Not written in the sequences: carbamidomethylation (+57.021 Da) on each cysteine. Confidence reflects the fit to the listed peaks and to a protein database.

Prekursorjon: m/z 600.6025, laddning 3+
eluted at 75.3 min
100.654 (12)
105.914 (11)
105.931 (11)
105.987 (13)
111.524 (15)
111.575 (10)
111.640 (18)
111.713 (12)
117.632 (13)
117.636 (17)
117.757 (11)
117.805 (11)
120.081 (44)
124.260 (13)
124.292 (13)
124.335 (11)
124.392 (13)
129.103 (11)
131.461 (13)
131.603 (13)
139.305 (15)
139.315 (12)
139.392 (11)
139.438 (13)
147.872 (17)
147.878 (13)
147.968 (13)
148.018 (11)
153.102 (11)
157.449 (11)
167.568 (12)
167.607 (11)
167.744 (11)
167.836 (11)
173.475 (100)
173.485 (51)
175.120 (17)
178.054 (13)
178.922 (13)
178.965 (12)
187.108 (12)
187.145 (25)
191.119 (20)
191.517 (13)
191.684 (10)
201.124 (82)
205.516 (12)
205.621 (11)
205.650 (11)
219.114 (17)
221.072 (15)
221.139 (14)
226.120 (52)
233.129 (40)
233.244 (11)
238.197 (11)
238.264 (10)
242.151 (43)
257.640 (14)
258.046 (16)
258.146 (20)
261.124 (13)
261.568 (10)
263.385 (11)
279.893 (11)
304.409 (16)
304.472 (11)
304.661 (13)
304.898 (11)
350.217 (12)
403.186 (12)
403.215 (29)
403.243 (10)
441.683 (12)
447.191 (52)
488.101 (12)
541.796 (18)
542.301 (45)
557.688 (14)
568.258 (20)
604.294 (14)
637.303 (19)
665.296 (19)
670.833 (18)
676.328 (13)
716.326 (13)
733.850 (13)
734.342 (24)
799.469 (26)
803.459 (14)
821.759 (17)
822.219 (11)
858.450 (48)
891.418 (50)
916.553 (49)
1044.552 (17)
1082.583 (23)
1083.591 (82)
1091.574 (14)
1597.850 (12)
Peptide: PYADFAPM[Oxidation]GGTCIPMR
P(correct): 0.75
Peak assignments:
y1	175.120
y3	403.215
y5	676.328
y8	891.418
y10(2+)	568.258
b2	261.124
b4	447.191
b6	665.296
a2	233.129
a6	637.303
imm. F	120.081

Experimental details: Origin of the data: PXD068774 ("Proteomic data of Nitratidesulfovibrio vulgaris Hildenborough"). The sample under study is from Nitratidesulfovibrio vulgaris str. Hildenborough. The study examines how the sulfonamide antibiotic sulfamethoxazole (SMX) affects the physiology and proteome of the sulfate-reducing bacterium Nitratidesulfovibrio vulgaris Hildenborough, which transforms SMX anaerobically. Triplicate cultures grown on hydrogen plus acetate with sulfate, with or without 100 µM SMX, and SMX cultures grown with lactate and sulfate were harvested in stationary phase for label-free shotgun proteomics. Sample details: strain: Hildenborough DSM 644; material: whole cell pellet; treatment: no sulfamethoxazole; dose: 0 µM; medium: hydrogen, acetate, sulfate; time: day 31, late stationary phase; extract: tryptic digest of crude extract. The proteins had been digested by trypsin. Precursors were fragmented using HCD; instrument: Orbitrap Fusion.